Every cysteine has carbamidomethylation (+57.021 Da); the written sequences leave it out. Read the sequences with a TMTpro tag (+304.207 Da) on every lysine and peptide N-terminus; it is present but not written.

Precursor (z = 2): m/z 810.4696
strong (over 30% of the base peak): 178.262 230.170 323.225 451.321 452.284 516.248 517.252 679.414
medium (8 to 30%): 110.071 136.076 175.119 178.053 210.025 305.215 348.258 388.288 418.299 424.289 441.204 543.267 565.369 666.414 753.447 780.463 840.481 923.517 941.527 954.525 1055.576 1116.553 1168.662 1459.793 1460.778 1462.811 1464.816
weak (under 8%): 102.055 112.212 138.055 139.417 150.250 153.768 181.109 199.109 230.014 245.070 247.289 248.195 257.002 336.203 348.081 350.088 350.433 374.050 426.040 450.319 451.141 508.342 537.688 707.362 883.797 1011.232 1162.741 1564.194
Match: FITSSTPMK
Probability: 99%
PTMs: only the fixed ones | Chemical formula: C61[13C]14H124N12[15N]4O20S | Theoretical neutral mass: 1618.9250 Da | Precursor mass error: -0.2 ppm | Bond coverage: 7 of 8 | Protein match: FAD-dependent oxidoreductase domain-containing protein 1 (Foxred1, Q3TQB2) | Protein positions: 247-255 | Organism: Mus musculus
Fragment ions: 451.32: y1, 679.41: y3, 780.46: y4, 954.53: y6, 1055.58: y7, 1168.66: y8, 452.28: b1, 565.37: b2, 666.41: b3, 753.45: b4, 840.48: b5, 941.53: b6, 923.52: b6-H2O, 424.29: a1, 305.22: cleaved tag

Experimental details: Organism: Mus musculus. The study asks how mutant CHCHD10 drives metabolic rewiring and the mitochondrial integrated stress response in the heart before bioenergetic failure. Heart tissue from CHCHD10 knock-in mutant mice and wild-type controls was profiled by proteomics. The sample: material: heart. Proteins were cut into peptides with trypsin. These are HCD spectra acquired on Orbitrap Fusion Lumos.